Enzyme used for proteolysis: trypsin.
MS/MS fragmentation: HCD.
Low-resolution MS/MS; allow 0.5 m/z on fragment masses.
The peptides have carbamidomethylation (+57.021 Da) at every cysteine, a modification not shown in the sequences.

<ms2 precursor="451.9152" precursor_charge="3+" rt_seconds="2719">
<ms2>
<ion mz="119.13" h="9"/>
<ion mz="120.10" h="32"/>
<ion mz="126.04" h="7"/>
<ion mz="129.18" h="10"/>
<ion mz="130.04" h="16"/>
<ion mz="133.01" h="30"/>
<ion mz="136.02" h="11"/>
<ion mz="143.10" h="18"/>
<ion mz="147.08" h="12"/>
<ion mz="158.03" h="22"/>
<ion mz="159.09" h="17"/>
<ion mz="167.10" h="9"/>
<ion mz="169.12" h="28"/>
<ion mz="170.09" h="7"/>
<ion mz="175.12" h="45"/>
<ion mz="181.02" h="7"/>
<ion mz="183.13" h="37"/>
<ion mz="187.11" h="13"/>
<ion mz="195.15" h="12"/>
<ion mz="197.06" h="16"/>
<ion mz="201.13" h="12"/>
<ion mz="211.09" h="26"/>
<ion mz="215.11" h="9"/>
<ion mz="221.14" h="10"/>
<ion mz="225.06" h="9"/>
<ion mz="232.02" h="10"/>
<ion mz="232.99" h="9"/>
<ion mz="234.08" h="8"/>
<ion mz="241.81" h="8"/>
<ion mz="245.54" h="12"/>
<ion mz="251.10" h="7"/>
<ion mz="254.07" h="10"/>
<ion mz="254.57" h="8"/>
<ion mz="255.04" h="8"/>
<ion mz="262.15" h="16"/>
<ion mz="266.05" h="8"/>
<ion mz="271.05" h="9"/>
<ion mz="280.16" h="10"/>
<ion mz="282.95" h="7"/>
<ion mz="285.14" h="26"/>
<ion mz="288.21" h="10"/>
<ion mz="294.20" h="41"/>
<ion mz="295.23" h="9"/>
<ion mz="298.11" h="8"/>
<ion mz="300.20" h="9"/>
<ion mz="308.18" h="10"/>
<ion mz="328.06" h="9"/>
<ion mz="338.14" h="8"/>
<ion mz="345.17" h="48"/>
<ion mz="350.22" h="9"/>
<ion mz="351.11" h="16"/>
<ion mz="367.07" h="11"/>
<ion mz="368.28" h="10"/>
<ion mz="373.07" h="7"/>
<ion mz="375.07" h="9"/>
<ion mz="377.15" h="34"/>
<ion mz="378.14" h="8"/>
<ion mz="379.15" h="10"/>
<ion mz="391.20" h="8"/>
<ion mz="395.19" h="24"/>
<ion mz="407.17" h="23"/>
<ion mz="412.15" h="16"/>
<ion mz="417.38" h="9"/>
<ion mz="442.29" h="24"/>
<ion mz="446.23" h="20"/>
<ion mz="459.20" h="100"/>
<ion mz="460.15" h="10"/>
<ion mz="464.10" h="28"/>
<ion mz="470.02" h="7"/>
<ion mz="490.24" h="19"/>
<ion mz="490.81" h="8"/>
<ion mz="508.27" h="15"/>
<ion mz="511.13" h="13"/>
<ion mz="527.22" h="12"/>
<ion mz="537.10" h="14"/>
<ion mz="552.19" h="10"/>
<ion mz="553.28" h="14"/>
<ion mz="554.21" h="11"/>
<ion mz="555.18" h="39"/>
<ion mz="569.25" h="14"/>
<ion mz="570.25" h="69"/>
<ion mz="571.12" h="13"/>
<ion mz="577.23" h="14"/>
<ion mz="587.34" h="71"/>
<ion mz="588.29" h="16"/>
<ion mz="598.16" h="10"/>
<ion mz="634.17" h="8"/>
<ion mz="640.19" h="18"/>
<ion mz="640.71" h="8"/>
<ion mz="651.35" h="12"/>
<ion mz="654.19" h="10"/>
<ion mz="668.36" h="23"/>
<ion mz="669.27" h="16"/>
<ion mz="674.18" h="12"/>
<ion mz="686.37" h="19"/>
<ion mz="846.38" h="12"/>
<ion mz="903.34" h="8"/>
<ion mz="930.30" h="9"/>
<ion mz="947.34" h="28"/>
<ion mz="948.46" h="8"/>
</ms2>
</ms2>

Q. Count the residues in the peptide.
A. Length: 12 residues.

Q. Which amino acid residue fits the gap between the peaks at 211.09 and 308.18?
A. Observed difference: 97.09. Matching residue: proline (P). Residue mass: 97.05.

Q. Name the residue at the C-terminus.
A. Arginine [R].

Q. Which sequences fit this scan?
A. IPPVTCVQNGLR
Chance of being right: 99%
Other candidates: nothing close

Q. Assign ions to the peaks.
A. y1 +R = 175.12, y2 +L = 288.21, y3 +G = 345.17, y4 +N = 459.20, y5 +Q = 587.34, y5^2 = 294.20, y6 +V = 686.37, y7 +C = 846.38, y8 +T = 947.34, b2 +IP = 211.09, b3 +P = 308.18, b4 +V = 407.17, b5 +T = 508.27, b5^2 = 254.57, b6 +C = 668.36, y1-NH3 = 158.03, y5-H2O = 569.25, y5-NH3 = 570.25, b5-H2O = 490.24, a2 = 183.13, a3 = 280.16, y4 iso1 = 460.15, y5-NH3 iso1 = 571.12, y5 iso1 = 588.29, y8 iso1 = 948.46